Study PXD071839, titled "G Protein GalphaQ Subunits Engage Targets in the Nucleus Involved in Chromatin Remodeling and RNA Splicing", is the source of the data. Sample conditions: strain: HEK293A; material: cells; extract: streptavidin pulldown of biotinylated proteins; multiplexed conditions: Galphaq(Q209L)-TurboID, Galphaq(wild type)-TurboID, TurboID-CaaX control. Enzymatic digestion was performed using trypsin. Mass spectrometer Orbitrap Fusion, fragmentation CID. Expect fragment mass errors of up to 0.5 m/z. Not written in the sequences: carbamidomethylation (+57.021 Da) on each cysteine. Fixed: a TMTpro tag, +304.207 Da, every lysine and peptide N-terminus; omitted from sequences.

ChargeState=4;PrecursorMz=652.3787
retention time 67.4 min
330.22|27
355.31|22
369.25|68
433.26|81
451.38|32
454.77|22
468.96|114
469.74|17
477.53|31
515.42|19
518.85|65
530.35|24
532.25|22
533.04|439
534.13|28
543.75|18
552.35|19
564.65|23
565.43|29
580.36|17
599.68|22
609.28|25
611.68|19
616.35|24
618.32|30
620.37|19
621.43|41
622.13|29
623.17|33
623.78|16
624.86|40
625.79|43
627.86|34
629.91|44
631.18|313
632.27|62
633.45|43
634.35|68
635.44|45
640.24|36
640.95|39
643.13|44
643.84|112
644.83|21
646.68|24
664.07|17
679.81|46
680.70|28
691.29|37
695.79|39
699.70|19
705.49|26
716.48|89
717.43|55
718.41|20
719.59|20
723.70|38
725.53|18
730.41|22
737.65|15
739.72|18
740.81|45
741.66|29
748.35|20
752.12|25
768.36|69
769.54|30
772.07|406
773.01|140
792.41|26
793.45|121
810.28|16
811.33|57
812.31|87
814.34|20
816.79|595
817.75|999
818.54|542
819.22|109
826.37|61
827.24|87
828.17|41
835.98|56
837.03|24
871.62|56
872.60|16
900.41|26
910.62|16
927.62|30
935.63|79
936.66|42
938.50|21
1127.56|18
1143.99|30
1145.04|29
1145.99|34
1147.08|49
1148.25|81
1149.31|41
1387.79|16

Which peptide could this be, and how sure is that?
KQAQPSCAPASRPPAK
Reliability: very strong

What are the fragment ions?
433.26 (y1-H2O or b2++); 451.38 (y1); 468.96 (b3++); 533.04 (b4++); 631.18 (b12+++); 716.48 (y4); 772.07 (y12++); 827.24 (y13-H2O++); 835.98 (y13++); 871.62 (y14++); 935.63 (y15++)

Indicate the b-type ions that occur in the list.
b3, b4 and b12.

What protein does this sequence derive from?
BCL-6 corepressor (BCOR, Q6W2J9), residues 1305 to 1320.

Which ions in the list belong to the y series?
y1, y4, y12, y13, y14 and y15.

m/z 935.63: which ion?
Identity of m/z 935.63: y15++ - the last 15 residues (QAQPSCAPASRPPAK), charge 2+.